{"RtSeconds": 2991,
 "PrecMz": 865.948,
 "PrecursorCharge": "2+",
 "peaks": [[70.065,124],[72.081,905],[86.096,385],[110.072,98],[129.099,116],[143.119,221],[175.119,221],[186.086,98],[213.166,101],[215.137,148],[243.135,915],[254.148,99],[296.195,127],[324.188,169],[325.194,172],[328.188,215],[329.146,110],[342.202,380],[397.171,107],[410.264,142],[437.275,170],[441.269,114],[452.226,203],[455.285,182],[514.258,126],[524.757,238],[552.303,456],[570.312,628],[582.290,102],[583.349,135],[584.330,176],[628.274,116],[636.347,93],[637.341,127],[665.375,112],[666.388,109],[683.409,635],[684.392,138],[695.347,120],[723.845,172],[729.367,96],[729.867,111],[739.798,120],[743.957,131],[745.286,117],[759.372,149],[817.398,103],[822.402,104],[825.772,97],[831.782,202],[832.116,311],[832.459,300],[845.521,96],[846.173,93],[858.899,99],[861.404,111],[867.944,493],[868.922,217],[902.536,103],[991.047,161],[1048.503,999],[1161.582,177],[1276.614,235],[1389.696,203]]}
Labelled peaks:
m/z 175.119: y1
m/z 452.226: y3
m/z 636.347: y5
m/z 822.402: y7
m/z 1048.503: y9
m/z 524.757: y9^2
m/z 1161.582: y10
m/z 1276.614: y11
m/z 1389.696: y12
m/z 695.347: y12^2
m/z 243.135: b2
m/z 342.202: b3
m/z 455.285: b4
m/z 570.312: b5
m/z 683.409: b6
m/z 324.188: b3-H2O
m/z 437.275: b4-H2O
m/z 552.303: b5-H2O
m/z 665.375: b6-H2O
m/z 215.137: a2
m/z 328.188: int VLD
m/z 441.269: int LVLD
m/z 70.065: Imm-P
m/z 72.081: Imm-V
m/z 86.096: Imm-L/I
Best candidate: ELVLDLPEGEAINYR
Match confidence: almost certain, 99%
Not ruled out: none close
Modified residues: none; Chemical formula: C77H123N19O26; Theoretical neutral mass: 1729.8887 Da; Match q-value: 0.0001; Protein: Na(+)-translocating NADH-quinone reductase subunit F (nqrF, G4STF8); Residues: 147-161

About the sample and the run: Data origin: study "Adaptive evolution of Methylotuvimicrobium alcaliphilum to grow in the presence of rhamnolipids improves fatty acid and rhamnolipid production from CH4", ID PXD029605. The sample was prepared from Methylotuvimicrobium alcaliphilum 20Z. Batch cultures in 10 ml Pi medium (3% NaCl) under methane:air at 30°C; cells harvested at 24 and 48 h, stored at −80°C; whole-proteome digestion and LC-MS/MS per published protocol; label-free NSAF quantification. Sample details: material: cells; medium: Pi medium with methane. Digested with trypsin. The peptides were measured on 6550 iFunnel Q-TOF LC/MS.